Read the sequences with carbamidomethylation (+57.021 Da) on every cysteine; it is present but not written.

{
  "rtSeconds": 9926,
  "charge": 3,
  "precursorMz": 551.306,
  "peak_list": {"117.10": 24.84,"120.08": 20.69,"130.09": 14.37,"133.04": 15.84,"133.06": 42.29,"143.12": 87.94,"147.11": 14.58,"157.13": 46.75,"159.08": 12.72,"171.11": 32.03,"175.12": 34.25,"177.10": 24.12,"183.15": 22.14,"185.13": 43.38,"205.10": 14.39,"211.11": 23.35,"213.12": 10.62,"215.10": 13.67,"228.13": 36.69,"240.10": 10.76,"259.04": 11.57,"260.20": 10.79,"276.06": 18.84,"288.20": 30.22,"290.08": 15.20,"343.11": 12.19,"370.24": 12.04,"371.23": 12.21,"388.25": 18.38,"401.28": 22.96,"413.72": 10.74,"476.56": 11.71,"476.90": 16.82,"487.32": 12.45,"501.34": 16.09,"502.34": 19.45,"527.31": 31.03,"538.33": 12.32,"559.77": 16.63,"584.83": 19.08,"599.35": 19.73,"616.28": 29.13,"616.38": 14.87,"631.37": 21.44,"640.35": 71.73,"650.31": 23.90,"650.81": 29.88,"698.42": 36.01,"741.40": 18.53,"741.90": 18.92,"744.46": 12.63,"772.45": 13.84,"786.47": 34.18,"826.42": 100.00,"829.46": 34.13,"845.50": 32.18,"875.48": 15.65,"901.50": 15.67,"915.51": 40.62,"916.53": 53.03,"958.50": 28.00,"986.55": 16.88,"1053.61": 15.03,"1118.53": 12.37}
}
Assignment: AVTTPEHATLETILR
Certainty: 99%
Chemical formula: C72H122N20O24 | Calculated monoisotopic mass: 1650.8941 Da | Bonds covered: 11 of 14 | From protein: Zinc finger and BTB domain-containing protein 40 (ZBTB40, Q9NUA8) | Location: 566-580 | Species: Homo sapiens | Stretches of unproven order: A1-V2, P5-E6
Peak assignments: 143.12 is a2; 640.35 is y11^2; 916.53 is y8; 175.12 is y1; 845.50 is y7; 171.11 is b2; 527.31 is y9^2; 288.20 is y2; 401.28 is y3; 631.37 is y5; 502.34 is y4; 741.90 is y13^2 isotope; 741.40 is y13^2; 1053.61 is y9; 744.46 is y6

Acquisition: Sample organism: Homo sapiens. Recorded for this sample: strain: K562; treatment: none (nuclear proteome); extract: nuclear extract, FASP digest; method: label-free, SAX fractionation; fraction: SAX pH 11. Digestion enzyme: trypsin. Fragmented using HCD.